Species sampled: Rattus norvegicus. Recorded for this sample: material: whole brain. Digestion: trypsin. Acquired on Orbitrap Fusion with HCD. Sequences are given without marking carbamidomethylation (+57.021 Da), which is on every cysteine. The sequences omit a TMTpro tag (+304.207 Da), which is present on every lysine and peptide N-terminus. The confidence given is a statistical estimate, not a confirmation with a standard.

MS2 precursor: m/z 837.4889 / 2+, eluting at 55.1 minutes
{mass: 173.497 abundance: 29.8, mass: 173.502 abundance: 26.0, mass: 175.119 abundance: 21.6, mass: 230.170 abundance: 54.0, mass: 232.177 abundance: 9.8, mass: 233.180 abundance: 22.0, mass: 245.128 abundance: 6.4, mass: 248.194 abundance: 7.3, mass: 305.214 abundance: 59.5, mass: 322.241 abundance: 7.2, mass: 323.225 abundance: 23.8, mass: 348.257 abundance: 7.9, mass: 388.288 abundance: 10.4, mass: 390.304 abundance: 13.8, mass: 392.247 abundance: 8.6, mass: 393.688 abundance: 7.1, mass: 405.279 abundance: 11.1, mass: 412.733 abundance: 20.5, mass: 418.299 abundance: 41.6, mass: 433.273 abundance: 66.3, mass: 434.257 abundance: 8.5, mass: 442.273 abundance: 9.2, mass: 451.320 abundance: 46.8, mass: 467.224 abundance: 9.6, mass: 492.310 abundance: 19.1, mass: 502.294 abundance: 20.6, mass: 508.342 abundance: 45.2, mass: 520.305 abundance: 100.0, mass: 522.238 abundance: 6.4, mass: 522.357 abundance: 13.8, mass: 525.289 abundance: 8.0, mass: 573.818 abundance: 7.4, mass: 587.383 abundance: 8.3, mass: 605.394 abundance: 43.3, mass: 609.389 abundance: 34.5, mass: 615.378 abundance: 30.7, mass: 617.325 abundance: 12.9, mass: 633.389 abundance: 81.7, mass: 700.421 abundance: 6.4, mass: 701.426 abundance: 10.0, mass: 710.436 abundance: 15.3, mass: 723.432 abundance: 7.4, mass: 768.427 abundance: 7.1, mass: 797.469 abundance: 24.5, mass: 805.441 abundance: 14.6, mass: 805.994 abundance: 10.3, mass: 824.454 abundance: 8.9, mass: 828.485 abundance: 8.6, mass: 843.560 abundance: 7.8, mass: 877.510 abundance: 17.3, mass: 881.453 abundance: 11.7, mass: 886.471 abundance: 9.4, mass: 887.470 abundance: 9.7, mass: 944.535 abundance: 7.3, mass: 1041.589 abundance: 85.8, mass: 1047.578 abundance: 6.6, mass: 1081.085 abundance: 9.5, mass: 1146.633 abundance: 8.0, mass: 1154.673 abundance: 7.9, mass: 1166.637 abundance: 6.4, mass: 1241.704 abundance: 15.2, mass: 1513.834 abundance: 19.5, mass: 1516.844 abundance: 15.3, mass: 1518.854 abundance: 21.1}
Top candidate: QSLPFSTTGK 0.99
Modifications: only the fixed ones
Chemical formula: C63[13C]14H126N14[15N]4O22
Calculated mass: 1672.9645 Da
Intensity explained: 57%
Neutral mass: 1672.963 Da
Order not shown by the fragments: none
Explained peaks:
451.320  y1 +K
508.342  y2 +G
609.389  y3 +T
710.436  y4 +T
797.469  y5 +S
944.535  y6 +F
1041.589  y7 +P
1154.673  y8 +L
1241.704  y9 +S
433.273  b1 +Q
520.305  b2 +S
633.389  b3 +L
877.510  b5 +PF
1166.637  b8 +STT
502.294  b2-H2O
615.378  b3-H2O
1047.578  b7-H2O
405.279  a1
492.310  a2
605.394  a3
828.485  precursor-H2O^2
245.128  int(PF)
305.214  cleaved tag